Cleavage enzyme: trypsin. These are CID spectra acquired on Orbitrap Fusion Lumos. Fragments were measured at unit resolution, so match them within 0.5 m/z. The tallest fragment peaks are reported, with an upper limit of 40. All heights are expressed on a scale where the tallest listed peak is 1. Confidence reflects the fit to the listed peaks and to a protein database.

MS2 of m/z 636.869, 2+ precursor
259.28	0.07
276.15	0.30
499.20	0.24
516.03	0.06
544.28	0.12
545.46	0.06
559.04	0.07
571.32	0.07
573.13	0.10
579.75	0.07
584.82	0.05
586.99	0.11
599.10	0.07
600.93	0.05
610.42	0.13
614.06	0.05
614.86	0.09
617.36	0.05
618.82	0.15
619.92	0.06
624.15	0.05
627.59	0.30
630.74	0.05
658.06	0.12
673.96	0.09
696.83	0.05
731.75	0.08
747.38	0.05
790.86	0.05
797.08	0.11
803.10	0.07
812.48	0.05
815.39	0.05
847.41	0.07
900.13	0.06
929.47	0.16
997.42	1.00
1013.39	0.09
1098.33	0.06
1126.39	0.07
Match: FQPLLSELVAR, 0.99
Modifications: none
Formula: C59H97N15O16
Monoisotopic mass: 1271.7238 Da
Bonds covered: 5 of 10
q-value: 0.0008
Neutral mass: 1271.723 Da
Annotation: 276.15: b2; 499.20: y9 2+; 586.99: y5; 599.10: b5; 627.59: precursor-H2O 2+; 673.96: y6; 797.08: b7-H2O; 815.39: b7; 997.42: y9; 1098.33: b10